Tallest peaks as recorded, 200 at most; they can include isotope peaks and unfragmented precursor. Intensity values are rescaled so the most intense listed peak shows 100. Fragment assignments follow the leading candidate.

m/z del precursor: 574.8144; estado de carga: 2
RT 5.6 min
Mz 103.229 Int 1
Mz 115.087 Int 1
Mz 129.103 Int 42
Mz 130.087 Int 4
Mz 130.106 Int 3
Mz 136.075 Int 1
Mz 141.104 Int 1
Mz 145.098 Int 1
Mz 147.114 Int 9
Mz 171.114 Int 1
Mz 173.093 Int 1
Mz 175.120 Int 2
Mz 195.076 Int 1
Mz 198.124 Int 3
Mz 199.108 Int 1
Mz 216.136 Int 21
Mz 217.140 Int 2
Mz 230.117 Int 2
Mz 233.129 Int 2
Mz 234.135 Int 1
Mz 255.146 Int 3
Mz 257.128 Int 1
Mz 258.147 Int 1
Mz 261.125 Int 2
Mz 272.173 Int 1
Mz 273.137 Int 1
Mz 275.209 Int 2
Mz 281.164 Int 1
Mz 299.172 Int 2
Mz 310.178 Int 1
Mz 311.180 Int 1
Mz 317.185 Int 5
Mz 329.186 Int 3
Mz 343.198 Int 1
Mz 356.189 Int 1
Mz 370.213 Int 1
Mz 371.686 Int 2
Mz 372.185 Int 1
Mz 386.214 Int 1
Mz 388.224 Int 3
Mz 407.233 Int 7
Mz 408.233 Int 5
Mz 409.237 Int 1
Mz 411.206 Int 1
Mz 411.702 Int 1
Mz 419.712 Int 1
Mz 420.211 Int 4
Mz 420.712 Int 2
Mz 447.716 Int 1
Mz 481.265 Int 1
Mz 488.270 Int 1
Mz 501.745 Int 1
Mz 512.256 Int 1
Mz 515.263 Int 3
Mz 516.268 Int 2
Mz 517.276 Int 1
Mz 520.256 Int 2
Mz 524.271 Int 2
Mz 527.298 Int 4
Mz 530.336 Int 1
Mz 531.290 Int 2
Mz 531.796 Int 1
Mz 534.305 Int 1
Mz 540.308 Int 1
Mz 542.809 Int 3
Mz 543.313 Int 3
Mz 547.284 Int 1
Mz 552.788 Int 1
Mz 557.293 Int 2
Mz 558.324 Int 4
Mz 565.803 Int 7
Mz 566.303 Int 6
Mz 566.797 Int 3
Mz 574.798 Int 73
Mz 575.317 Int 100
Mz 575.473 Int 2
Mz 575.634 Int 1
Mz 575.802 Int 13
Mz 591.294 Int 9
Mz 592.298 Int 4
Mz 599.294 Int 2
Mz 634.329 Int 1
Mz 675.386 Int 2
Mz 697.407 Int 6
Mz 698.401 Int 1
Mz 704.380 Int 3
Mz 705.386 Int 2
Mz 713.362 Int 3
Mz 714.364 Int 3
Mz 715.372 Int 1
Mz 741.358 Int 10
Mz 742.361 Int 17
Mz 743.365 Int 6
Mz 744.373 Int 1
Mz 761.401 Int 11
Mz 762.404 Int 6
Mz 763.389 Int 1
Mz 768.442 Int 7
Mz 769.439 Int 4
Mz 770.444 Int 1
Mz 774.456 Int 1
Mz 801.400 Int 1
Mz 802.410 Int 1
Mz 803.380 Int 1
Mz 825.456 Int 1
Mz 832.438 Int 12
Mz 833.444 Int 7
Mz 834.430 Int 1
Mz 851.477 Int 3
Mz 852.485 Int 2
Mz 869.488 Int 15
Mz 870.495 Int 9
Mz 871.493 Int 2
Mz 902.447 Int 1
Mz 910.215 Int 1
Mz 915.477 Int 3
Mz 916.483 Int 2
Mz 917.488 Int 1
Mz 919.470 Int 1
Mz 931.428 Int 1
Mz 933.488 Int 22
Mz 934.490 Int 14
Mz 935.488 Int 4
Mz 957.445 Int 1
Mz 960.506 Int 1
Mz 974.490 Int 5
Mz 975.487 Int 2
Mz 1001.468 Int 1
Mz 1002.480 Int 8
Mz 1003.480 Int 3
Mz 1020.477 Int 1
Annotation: y1 175.120; y2 272.173; y4 520.256; y5 591.294; y6 704.380; y7 761.401; y8 832.438; y9 933.488; y10^2+ 531.290; b2 216.136; b3 317.185; b4 388.224; b6 558.324; y2-17 255.146; y5-64 527.298; y7-64 697.407; y8-64 768.442; y9-64 869.488; y9-18 915.477; b2-18 198.124; b2-17 199.108; b3-18 299.172; b4-18 370.213; a6 530.336; precursor-64^2+ 542.809; precursor-18^2+ 565.803; int. TAGI 343.198; b2 M+1 217.140; y10^2+ M+1 531.796; precursor-64^2+ M+1 543.313; precursor-18^2+ M+1 566.303; y5 M+1 592.298; y6 M+1 705.386; y7 M+1 762.404; y8-64 M+1 769.439; y8-64 M+2 770.444; y8 M+1 833.444; y9-64 M+1 870.495; y9-64 M+2 871.493; y9-18 M+1 916.483; y9-18 M+2 917.488; y9 M+1 934.490; y9 M+2 935.488
Putative peptide: SKTAGIAM(+15.99)TPR
How sure: confident
Alternatives: none found
Mass error: +10.7 ppm
Intensity explained: 35%
Cleavages seen: 9 of 10
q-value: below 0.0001
Organism: Acididesulfobacillus acetoxydans
Likely co-fragmented peptide: TQREPEPYK, charge 2, m/z 574.29; its peaks: y1 147.114; b2 230.117; y2 310.178; b3 386.214; y3 407.233; b4 515.263; b6 741.358; b8 1001.468

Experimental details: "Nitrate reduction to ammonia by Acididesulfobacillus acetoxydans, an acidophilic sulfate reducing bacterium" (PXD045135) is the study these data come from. The sample material stems from Acididesulfobacillus acetoxydans. Sample details: strain: DSM 29876; material: cells; medium: anoxic basal medium with glycerol and yeast extract; time: mid-exponential phase; treatment: nitrate as electron acceptor (20 mM nitrate). Enzyme used for proteolysis: trypsin. Run on Orbitrap Exploris 480, fragmented with HCD.